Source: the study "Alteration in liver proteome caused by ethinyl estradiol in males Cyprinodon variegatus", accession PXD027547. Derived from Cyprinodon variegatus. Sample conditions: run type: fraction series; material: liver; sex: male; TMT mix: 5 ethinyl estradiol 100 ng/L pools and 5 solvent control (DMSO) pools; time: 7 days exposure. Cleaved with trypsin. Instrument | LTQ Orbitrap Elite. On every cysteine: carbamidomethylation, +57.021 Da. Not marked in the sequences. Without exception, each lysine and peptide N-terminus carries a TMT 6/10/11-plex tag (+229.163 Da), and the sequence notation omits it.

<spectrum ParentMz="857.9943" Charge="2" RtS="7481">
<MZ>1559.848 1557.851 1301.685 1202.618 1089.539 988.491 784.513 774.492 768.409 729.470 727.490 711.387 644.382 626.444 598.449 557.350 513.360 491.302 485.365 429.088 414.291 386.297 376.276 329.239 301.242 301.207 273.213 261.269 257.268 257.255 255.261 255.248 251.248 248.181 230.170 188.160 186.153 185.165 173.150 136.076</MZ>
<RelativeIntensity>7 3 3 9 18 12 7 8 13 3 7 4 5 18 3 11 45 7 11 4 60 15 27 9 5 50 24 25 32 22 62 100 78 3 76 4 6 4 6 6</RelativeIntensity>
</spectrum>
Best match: ALVLTGYGGYDK
Estimated probability: 0.99
Close rivals: none
PTMs: only the fixed ones
Theoretical neutral mass: 1713.9707 Da
Bond coverage: 10 of 11
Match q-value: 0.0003
Peak assignments:
136.076 → immonium Y
230.170 → cleaved tag
273.213 → a1
301.207 → b1
376.276 → y1
386.297 → a2
414.291 → b2
485.365 → a3
491.302 → y2
513.360 → b3
598.449 → a4
626.444 → b4
711.387 → y4
727.490 → b5
768.409 → y5
784.513 → b6
988.491 → y7
1089.539 → y8
1202.618 → y9
1301.685 → y10